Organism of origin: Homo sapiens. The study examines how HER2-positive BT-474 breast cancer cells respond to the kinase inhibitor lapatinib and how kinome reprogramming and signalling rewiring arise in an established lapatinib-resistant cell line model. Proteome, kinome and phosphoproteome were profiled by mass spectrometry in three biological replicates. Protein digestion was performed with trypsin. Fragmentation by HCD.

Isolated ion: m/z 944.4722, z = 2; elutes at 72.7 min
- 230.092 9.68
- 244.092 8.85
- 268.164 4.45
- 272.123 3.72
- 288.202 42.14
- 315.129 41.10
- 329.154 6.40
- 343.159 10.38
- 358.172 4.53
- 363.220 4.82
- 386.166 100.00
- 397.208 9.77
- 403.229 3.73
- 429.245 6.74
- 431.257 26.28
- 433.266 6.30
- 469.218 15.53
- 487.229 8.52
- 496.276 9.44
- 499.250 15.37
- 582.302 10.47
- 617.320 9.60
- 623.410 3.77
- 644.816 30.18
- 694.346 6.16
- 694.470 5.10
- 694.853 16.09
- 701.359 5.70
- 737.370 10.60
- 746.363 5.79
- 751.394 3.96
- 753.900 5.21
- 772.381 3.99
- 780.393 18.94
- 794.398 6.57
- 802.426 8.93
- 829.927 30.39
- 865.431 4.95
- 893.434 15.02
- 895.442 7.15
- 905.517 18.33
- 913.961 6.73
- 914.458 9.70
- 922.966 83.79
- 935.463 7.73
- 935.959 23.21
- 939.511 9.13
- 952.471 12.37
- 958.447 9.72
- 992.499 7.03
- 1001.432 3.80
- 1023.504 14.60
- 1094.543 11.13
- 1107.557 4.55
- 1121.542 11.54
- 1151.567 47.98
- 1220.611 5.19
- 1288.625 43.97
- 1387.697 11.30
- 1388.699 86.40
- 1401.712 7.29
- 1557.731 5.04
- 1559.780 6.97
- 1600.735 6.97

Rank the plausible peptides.
1. (carb)-WVGTIHGAAGTVYEDLR (near certain, 99%)

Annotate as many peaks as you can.
- 230.092: b_1
- 288.202: y_2
- 403.229: y_3
- 469.218: b_4-H2O
- 487.229: b_4
- 582.302: b_5-H2O
- 644.816: y_12 2+
- 701.359: y_13 2+
- 737.370: b_6
- 780.393: y_15 2+
- 794.398: b_7
- 829.927: y_16 2+
- 865.431: b_8
- 895.442: y_7
- 935.463: parent-H2O 2+
- 935.959: parent-NH3 2+
- 952.471: y_8
- 1023.504: y_9
- 1094.543: b_11
- 1151.567: y_11
- 1288.625: y_12
- 1401.712: y_13
- 1559.780: y_15
- 1600.735: b_15

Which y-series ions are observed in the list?
y2, y3, y7, y8, y9, y11, y12, y13, y15 and y16.

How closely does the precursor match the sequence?
Calc. m/z 944.4710, error +1.2 ppm.

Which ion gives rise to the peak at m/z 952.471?
Peak m/z 952.471 -> y_8: the last 8 residues (GTVYEDLR), charge 1+.